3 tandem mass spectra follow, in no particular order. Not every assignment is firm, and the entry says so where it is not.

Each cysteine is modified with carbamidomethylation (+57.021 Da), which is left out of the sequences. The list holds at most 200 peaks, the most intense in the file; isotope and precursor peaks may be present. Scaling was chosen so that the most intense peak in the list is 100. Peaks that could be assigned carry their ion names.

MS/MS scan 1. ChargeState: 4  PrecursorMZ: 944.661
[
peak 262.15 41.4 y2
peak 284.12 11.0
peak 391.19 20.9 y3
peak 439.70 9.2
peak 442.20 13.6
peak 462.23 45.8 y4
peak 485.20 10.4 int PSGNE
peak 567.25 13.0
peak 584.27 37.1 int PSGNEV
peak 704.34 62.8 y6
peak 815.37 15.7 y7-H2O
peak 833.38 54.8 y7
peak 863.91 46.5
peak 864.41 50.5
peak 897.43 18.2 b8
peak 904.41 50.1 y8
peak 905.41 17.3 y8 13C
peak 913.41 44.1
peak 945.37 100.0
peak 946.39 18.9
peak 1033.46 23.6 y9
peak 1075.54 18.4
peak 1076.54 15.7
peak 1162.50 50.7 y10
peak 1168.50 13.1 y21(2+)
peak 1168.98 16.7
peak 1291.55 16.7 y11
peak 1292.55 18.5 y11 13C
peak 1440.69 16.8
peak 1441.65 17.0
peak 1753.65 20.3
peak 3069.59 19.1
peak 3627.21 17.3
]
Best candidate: AKQEPEVN[Deamidated]GGSGDAVPSGNEVSENMEEEAENQAESR
Assignment confidence: medium, 75%
Close rivals: AKQ[Deamidated]EPEVNGGSGDAVPSGNEVSENMEEEAENQAESR, very low, 5%
The peaks do not settle the modification site.

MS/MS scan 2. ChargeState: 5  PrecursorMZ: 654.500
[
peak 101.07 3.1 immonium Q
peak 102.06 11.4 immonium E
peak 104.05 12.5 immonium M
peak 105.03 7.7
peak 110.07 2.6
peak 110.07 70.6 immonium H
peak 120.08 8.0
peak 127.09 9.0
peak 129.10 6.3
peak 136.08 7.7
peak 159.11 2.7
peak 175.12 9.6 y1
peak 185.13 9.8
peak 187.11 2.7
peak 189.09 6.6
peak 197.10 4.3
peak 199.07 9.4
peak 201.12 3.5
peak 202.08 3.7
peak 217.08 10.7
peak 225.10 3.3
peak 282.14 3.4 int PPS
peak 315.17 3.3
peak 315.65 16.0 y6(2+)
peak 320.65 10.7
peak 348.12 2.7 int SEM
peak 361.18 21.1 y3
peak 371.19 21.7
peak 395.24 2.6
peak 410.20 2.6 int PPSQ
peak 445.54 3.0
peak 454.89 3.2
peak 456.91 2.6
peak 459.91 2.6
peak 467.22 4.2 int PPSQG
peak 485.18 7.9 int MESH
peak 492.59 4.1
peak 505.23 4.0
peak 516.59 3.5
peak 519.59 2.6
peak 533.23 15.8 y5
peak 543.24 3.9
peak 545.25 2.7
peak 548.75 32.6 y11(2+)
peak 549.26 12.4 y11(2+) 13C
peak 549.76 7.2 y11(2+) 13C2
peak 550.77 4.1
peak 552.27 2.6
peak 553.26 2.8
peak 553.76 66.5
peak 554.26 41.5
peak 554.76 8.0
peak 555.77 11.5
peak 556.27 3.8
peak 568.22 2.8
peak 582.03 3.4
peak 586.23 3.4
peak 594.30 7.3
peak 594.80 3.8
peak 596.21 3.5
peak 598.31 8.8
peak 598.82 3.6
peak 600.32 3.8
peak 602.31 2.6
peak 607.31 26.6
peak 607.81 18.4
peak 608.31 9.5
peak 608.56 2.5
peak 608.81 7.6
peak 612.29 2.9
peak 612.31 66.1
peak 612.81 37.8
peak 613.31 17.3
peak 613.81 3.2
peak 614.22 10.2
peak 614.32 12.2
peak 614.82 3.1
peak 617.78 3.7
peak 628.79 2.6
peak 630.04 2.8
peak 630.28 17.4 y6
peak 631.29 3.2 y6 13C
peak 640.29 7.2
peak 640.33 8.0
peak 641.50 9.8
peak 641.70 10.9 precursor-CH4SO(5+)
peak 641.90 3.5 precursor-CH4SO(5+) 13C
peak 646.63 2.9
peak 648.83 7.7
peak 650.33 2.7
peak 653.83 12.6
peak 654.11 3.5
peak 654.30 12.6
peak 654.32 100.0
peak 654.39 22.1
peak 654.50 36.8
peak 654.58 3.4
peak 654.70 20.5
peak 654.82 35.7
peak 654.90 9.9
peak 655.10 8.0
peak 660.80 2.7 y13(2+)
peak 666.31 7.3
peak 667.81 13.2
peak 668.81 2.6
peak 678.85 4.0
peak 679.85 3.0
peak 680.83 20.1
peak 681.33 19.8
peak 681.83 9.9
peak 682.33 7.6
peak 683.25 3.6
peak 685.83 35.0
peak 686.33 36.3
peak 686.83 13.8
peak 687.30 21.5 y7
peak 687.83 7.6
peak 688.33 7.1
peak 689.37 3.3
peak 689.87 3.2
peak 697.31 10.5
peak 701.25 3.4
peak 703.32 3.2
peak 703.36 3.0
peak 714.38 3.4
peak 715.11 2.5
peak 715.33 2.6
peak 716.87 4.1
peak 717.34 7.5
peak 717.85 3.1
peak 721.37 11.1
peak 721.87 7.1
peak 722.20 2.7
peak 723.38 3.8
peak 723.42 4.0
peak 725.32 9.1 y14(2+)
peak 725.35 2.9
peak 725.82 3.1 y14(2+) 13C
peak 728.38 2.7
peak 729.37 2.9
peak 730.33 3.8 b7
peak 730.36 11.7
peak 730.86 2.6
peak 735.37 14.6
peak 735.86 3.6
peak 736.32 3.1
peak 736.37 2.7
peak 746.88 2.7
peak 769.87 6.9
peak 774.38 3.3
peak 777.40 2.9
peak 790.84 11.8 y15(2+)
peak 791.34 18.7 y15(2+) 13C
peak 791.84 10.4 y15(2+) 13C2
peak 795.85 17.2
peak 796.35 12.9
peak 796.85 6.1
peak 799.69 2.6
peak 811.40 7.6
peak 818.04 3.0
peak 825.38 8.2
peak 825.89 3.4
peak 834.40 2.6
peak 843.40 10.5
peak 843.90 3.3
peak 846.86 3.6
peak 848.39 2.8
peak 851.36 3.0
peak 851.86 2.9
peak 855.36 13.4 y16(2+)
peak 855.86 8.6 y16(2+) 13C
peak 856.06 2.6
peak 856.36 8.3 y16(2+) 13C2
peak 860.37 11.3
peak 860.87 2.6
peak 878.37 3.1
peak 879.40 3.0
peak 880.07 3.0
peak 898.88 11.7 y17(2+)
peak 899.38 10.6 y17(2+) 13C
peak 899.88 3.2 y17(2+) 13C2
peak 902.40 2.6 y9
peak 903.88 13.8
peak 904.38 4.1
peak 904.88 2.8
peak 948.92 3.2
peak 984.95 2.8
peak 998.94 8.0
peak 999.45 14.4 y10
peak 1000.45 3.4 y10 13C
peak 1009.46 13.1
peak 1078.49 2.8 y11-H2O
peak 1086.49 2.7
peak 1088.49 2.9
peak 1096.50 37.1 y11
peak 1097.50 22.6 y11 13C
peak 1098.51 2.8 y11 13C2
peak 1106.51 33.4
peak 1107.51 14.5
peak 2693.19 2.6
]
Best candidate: [Carbamyl]-M[Oxidation]RPGTGAERGGLMVSEMESHPPSQGPGDGER
Assignment confidence: medium, 75%
Close rivals: [Carbamyl]-MRPGTGAERGGLM[Oxidation]VSEMESHPPSQGPGDGER, very low, 10%
The peaks do not settle the modification site.

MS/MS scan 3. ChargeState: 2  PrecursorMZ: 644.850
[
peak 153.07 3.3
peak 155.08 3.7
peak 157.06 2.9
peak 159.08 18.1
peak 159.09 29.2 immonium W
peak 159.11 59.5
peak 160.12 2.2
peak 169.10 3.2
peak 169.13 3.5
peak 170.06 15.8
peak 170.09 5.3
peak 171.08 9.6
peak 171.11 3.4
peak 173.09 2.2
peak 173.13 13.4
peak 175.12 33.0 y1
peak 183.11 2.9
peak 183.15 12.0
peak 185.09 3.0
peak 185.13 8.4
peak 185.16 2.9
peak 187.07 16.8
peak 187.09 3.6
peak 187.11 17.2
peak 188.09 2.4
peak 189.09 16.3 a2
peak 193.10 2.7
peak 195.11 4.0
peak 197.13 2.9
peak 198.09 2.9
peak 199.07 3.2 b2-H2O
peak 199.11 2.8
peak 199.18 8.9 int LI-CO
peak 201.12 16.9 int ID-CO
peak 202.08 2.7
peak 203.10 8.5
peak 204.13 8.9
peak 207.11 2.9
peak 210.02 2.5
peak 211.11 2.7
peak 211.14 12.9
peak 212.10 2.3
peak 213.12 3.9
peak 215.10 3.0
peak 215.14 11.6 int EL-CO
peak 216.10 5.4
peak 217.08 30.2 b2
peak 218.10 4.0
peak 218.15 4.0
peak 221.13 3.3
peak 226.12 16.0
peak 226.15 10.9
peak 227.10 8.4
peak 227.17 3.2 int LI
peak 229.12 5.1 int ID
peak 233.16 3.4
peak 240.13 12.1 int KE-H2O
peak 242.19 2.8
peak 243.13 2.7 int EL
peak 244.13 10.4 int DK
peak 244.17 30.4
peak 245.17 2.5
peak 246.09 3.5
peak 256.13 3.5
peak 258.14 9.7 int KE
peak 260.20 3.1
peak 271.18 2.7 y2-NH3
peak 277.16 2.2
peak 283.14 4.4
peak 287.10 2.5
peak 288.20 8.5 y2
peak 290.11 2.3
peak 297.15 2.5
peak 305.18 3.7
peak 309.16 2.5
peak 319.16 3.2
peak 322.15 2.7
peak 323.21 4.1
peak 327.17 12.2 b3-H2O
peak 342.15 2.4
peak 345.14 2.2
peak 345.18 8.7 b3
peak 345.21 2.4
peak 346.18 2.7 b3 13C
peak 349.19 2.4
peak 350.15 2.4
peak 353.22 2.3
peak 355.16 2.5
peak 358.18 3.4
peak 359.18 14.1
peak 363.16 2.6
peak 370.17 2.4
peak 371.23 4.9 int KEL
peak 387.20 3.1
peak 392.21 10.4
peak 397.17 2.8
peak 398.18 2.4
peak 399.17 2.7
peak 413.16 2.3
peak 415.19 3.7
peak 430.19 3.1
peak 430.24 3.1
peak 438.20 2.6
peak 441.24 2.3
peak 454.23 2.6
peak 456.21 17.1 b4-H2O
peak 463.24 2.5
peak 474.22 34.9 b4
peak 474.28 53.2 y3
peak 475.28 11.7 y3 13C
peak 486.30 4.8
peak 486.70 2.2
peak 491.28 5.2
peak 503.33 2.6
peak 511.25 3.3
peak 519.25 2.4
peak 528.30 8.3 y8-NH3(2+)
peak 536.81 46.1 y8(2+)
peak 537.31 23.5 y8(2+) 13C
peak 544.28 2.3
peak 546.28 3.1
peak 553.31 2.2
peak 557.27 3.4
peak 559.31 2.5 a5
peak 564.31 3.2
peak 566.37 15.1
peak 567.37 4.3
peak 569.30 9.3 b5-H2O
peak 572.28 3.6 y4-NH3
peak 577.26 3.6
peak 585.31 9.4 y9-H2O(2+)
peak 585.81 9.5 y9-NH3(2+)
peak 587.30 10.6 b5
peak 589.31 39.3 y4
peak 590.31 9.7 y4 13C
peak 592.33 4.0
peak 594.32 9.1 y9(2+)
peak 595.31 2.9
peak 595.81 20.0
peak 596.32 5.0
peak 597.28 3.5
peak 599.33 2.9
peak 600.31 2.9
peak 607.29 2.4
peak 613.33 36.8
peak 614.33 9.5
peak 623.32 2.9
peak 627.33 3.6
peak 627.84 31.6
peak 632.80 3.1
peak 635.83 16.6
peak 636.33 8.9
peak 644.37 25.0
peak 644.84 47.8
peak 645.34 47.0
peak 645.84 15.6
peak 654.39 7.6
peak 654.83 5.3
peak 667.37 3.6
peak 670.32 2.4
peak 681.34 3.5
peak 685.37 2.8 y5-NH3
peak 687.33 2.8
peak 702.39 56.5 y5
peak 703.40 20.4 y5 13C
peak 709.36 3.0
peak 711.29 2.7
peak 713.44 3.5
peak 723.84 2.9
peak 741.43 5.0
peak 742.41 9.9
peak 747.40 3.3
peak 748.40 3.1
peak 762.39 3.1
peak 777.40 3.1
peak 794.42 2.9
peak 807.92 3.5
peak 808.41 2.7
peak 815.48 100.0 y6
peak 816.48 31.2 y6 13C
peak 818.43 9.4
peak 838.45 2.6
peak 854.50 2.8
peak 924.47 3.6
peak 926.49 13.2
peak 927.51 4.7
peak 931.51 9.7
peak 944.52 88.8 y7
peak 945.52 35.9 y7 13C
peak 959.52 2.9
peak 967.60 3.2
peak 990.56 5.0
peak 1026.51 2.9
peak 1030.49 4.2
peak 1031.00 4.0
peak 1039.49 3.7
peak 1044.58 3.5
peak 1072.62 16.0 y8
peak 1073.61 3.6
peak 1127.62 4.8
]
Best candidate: TDKELIDWLR
Assignment confidence: high, 99%
Elemental formula: C58H93N15O18; Monoisotopic mass: 1287.6823 Da; Intensity explained: 47%

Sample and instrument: The sample was taken from Homo sapiens. Enzymatic digestion was performed using trypsin. Fragmented by HCD.